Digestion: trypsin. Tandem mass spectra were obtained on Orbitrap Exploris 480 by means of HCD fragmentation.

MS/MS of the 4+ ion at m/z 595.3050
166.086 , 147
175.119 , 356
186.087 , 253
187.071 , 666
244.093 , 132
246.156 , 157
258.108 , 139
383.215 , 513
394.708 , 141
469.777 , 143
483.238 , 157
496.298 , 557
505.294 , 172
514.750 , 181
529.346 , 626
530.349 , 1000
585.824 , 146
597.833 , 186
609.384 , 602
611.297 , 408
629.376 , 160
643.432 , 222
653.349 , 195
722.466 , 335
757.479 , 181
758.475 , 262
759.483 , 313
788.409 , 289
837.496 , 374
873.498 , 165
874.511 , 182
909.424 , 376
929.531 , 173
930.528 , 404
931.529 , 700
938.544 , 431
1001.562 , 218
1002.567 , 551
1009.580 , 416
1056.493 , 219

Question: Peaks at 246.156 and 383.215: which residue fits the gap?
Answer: Gap of 137.059 observed, consistent with residue mass 137.059 for histidine (H).

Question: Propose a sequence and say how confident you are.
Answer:
1. VM[Oxidation]VHQPSGGFQGQATDILIHAR (confident)

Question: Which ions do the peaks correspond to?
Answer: y5 = 609.384; y4 = 496.298; y3 = 383.215; y8 = 938.544; y9 = 1009.580; b5 = 611.297; b9 = 909.424; y7 = 837.496; y1 = 175.119; y6 = 722.466; b8-64 = 788.409; int QG = 186.087; b10 = 1056.493; y12-17^2 = 653.349; y11^2 = 597.833; y9^2 = 505.294; y2 = 246.156; b4 = 483.238; y8^2 = 469.777

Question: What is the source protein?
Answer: ATP-dependent Clp protease proteolytic subunit (clpP, A1B1H6), residues 129 to 150.

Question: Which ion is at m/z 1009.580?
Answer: m/z 1009.580 is due to y9, that is, the last 9 residues (ATDILIHAR), charge 1+.